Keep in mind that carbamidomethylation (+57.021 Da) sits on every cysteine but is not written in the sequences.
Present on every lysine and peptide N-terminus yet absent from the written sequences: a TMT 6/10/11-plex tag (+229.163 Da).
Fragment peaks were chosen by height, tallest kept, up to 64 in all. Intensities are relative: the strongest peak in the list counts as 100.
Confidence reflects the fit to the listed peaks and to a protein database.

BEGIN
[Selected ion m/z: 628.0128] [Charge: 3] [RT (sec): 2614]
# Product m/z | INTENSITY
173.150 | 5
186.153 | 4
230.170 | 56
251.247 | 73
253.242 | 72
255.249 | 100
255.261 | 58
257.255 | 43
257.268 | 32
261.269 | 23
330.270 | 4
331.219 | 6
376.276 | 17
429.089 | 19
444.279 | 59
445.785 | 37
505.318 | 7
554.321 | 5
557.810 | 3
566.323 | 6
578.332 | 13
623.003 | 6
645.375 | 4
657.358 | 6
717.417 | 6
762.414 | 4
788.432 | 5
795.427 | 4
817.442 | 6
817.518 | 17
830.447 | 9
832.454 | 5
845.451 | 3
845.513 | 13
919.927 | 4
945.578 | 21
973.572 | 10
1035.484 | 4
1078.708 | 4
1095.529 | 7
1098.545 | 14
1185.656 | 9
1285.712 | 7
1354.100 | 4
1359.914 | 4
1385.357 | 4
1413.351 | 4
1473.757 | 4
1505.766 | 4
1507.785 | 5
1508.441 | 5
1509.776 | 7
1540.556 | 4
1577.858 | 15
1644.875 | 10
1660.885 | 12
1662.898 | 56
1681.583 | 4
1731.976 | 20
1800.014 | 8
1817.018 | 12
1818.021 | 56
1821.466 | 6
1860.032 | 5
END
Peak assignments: {"376.28": "y1", "505.32": "y2", "762.41": "y4", "845.51": "b3", "973.57": "b4", "845.45": "y5-CH4SO", "1185.66": "b6-CH4SO", "331.22": "a1", "817.52": "a3", "945.58": "a4", "230.17": "tag ion"}
ID: EKEQM[Oxidation]EQEK (prob. 90%)
Molecular formula: C71[13C]12H139N16[15N]3O27S
Calculated monoisotopic mass: 1881.0122 Da
Share of listed intensity explained: 15%
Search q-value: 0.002
Protein: Ezrin b (A0A3Q2DNY9)
Protein positions: 336-344
Observed mass: 1881.017 Da

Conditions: Organism: Cyprinodon variegatus. Sample conditions: run type: fraction series; material: liver; sex: male; TMT mix: 5 ethinyl estradiol 100 ng/L pools and 5 solvent control (DMSO) pools; time: 7 days exposure. Cleavage enzyme: trypsin. The mass spectrometer used for acquisition was LTQ Orbitrap Elite.